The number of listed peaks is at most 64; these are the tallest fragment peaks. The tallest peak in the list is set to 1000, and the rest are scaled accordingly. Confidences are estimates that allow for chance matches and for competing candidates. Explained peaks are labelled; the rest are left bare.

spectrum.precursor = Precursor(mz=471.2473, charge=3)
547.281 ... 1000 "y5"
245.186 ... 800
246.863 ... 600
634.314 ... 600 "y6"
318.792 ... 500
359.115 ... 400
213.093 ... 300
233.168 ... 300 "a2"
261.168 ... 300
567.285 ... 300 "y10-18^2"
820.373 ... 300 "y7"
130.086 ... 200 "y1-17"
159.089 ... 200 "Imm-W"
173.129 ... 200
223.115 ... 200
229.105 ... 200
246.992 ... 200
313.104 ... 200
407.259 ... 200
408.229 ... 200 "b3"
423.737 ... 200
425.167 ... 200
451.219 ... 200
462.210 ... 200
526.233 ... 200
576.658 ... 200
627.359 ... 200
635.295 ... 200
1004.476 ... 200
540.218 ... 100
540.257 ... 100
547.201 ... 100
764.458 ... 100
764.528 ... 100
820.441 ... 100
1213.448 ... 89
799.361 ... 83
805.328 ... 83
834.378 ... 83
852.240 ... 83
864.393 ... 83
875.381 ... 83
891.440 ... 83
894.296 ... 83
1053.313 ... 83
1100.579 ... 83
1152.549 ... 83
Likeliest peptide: IFFIAWSPDTSK
Confidence in the match: high, 90%
Modifications: none | Formula: C69H98N14O18 | Calculated monoisotopic mass: 1410.7184 Da | Error: +1.2 ppm | Bond coverage: 4 of 11

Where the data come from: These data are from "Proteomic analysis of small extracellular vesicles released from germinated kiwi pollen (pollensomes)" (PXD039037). Species sampled: Actinidia chinensis. Experimental condition: material: extracellular vesicles from pollen; treatment: germinated pollen; medium: germination medium (10% sucrose, boric acid, calcium nitrate). Digestion protease: trypsin. Mass spectrometer: TripleTOF 6600.